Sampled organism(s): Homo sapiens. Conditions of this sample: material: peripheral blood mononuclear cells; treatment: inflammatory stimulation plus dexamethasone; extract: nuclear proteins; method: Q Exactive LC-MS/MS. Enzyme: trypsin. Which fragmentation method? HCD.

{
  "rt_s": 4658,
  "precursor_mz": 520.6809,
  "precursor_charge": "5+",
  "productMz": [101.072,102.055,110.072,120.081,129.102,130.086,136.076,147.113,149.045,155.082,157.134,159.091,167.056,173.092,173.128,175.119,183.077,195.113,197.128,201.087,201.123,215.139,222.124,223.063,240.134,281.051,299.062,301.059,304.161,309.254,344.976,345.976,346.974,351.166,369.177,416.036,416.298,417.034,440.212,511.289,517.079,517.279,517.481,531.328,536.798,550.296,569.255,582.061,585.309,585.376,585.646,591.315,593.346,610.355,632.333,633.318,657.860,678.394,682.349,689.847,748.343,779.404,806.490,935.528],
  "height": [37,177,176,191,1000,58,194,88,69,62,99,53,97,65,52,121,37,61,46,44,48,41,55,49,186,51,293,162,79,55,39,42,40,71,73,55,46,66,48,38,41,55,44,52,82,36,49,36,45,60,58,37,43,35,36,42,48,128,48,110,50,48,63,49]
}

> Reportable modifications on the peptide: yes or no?
No, none.

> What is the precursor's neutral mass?
That works out to 2598.368 Da: (m/z − 1.00728) × 5.

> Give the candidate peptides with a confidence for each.
EKEAELKEAEKELHEKFDRLK
Estimated confidence: 0.99
Alternatives: -

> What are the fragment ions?
y1 = 147.113; y3 = 416.298; y4 = 531.328; y5 = 678.394; y6 = 806.490; y7 = 935.528; y8^2 = 536.798; y9^2 = 593.346; y10^2 = 657.860; y14^3 = 591.315; y1-18 = 129.102; y1-17 = 130.086; b2-18 = 240.134; b3-18 = 369.177; b4-18 = 440.212; b5-18 = 569.255; b6-18 = 682.349; a1 = 102.055; prec-18^5 = 517.079; prec-17^5 = 517.279; H immonium = 110.072; F immonium = 120.081; prec-17^5 13C = 517.481